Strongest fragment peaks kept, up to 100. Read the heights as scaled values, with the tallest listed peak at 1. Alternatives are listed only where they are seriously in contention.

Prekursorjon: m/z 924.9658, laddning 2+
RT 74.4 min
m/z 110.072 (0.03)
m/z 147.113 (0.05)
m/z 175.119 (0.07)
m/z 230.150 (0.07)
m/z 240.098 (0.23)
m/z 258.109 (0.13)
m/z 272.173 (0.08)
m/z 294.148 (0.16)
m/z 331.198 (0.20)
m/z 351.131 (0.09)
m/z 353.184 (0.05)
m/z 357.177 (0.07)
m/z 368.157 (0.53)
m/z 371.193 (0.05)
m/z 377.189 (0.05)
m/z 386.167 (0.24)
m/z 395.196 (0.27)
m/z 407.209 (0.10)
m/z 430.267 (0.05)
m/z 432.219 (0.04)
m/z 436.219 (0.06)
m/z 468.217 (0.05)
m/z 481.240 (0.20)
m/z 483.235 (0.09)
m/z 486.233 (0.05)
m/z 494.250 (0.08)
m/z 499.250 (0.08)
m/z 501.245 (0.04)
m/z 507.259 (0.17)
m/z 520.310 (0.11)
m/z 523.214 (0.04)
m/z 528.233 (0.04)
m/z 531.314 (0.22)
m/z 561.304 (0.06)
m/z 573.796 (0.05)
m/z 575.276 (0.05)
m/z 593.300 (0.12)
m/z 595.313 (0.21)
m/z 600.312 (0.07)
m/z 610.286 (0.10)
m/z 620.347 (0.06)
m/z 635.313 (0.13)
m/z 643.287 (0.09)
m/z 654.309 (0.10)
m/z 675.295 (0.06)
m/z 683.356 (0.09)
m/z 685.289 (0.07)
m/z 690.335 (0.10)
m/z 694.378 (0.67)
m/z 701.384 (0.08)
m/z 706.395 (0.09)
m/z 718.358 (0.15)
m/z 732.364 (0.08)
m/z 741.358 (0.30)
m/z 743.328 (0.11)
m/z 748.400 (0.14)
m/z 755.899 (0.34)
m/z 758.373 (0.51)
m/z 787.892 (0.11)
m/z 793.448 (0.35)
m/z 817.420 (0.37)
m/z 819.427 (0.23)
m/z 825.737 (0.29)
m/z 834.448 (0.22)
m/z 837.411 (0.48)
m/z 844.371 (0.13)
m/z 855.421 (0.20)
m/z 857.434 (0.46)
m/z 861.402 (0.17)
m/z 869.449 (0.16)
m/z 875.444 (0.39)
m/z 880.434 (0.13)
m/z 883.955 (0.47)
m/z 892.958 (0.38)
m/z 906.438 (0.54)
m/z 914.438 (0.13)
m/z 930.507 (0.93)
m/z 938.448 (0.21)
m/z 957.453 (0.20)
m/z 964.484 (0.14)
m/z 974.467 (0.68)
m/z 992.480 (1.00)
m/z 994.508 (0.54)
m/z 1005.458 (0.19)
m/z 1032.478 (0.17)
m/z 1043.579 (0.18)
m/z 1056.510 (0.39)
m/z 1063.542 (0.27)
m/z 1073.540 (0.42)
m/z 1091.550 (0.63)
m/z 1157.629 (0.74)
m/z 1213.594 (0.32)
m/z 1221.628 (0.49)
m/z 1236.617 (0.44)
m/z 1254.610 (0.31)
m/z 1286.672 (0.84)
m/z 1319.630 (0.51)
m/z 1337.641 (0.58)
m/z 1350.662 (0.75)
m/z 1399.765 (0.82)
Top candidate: EQQLENLHVYTVTM[+15.9949]K [0.99]
Modifications: oxidation on M14 | Precursor mass error: +4.5 ppm | Share of listed intensity explained: 60% | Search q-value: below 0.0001 | Taxon: Toxoplasma gondii | Neutral mass: 1847.917 Da
Identified fragments: 110.072 (imm H), 147.113 (y1), 230.150 (y2-CH4SO), 240.098 (b2-H2O), 258.109 (b2), 294.148 (y2), 331.198 (y3-CH4SO), 353.184 (int. QLE-H2O), 357.177 (int. LEN), 368.157 (b3-H2O), 371.193 (int. QLE), 377.189 (y3-H2O), 386.167 (b3), 395.196 (y3), 430.267 (y4-CH4SO), 481.240 (b4-H2O), 499.250 (b4), 501.245 (int. HVYT), 531.314 (y5-CH4SO), 595.313 (y5), 610.286 (b5-H2O), 694.378 (y6-CH4SO), 758.373 (y6), 787.892 (y13-NH3 2+), 793.448 (y7-CH4SO), 837.411 (b7-H2O), 855.421 (b7), 892.958 (p-CH4SO 2+), 930.507 (y8-CH4SO), 964.484 (a8), 974.467 (b8-H2O), 992.480 (b8), 994.508 (y8), 1073.540 (b9-H2O), 1091.550 (b9), 1157.629 (y10-CH4SO), 1221.628 (y10), 1254.610 (b10), 1286.672 (y11-CH4SO), 1337.641 (b11-H2O), 1350.662 (y11), 1399.765 (y12-CH4SO)

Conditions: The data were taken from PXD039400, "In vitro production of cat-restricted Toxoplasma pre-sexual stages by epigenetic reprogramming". The study covers Homo sapiens and Toxoplasma gondii RH. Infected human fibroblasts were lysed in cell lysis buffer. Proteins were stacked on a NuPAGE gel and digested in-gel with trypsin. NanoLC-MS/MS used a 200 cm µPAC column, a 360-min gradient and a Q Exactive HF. Experimental condition: strain: RH AP2XII-1 mAID / AP2XI-2 mAID; material: infected human foreskin fibroblast cells; genotype: AP2XII-1 and AP2XI-2 conditional double knockdown (auxin-inducible degron); treatment: indole-3-acetic acid (AP2 depletion); time: 48 h; medium: DMEM with 10% fetal bovine serum. The protease here was trypsin. The measurements were made on Q Exactive HF.